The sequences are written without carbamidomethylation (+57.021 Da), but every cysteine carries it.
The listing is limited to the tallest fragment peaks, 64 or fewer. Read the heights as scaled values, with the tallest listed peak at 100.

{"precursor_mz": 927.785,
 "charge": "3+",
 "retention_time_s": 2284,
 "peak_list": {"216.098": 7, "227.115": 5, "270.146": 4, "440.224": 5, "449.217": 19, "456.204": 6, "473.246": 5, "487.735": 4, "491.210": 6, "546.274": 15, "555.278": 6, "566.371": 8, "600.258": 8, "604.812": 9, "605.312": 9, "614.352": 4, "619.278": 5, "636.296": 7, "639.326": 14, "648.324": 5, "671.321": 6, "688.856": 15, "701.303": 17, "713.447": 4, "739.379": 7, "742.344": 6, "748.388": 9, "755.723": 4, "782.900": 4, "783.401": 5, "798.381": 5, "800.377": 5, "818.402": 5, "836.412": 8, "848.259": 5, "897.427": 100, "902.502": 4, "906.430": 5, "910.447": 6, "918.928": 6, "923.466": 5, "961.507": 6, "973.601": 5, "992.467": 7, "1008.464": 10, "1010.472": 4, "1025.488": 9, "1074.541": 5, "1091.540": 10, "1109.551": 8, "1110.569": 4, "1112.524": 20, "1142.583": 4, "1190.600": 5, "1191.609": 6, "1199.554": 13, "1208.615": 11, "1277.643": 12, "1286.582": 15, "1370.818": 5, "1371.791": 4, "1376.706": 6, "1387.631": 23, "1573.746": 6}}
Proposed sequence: QSSGLYSLSSVVSVTSSSQPVTCNVAH, probability 0.99
PTMs: only the fixed ones
Formula: C116H189N33O44S
Explained intensity: 64%
Bond coverage: 17 of 26
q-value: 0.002
Observed mass: 2780.333 Da
Peptide ends: one end was not made by the enzyme
Peak identities:
- y2, 227.115
- y4, 440.224
- y5, 600.258
- y6, 701.303
- y7, 800.377
- y8, 897.427
- y8++, 449.217
- y9, 1025.488
- y10, 1112.524
- y11, 1199.554
- y12, 1286.582
- y13, 1387.631
- y15, 1573.746
- b2, 216.098
- b6, 636.296
- b8, 836.412
- b10, 1010.472
- b11, 1109.551
- b12, 1208.615
- y9-NH3, 1008.464
- b5-NH3, 456.204
- b6-NH3, 619.278
- b8-H2O, 818.402
- b9-NH3, 906.430
- b10-H2O, 992.467
- b11-H2O, 1091.540
- b12-H2O, 1190.600
- b12-NH3, 1191.609
- b13-H2O, 1277.643
- b14-H2O, 1376.706
- int PVTCNV, 671.321

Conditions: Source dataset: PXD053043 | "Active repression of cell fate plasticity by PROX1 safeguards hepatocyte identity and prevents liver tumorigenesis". The material is from Mus musculus. Nuclei isolated from liver or hippocampus; PROX1 or control IgG immunoprecipitation on Protein A/G beads; trypsin digestion by autoSP3; nanoLC C18 60 min gradient, Orbitrap Exploris 480, data-dependent acquisition, MaxQuant label-free quantification. Sample details: strain: C57BL/6N; extract: nuclear lysate immunoprecipitation. The protease here was trypsin. The instrument was Orbitrap Exploris 480, and the fragmentation method was HCD.